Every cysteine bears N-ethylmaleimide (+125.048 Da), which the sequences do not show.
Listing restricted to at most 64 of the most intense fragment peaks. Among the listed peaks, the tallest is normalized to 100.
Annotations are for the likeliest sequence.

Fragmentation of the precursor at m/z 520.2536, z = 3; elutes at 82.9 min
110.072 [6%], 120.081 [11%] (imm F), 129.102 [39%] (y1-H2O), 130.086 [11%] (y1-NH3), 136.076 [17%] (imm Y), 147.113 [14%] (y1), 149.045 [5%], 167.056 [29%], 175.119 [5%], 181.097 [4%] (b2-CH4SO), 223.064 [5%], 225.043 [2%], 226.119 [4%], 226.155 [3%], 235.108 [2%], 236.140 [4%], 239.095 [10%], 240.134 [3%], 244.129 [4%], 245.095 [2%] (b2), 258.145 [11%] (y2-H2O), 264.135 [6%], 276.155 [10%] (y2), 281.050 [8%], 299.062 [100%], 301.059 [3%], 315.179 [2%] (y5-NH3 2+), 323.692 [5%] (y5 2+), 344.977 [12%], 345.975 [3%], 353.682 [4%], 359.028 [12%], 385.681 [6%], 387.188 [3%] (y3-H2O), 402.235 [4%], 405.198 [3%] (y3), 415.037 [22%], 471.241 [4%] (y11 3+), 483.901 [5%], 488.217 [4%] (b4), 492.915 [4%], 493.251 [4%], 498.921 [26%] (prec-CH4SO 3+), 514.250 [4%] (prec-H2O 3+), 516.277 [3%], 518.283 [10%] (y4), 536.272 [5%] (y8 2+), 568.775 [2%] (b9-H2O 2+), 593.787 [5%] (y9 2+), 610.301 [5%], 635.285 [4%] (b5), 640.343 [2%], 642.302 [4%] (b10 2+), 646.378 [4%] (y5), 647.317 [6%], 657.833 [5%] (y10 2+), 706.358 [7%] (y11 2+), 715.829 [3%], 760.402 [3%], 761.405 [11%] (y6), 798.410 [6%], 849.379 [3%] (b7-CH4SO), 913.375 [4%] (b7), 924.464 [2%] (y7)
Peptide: M[Oxidation]PKDFYDKLEEK
Confidence: 99%
PTMs: oxidation on M1 | Calculated monoisotopic mass: 1557.7385 Da | Precursor mass error: +0.3 ppm | Share of listed intensity explained: 44%
Likely also present: RPISADSAIMNPASK/3 at m/z 519.94, with y4 at 402.235 | y5 at 516.277 | b6 at 640.343 | y6 at 647.317 | y7 at 760.402 | b8 at 798.410

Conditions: The sample is from Drosophila melanogaster. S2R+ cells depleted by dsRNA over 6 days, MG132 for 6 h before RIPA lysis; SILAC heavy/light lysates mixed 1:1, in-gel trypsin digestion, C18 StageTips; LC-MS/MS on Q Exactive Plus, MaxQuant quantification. Proteolytic enzyme: trypsin. MS instrument: Q Exactive Plus | fragmentation: HCD.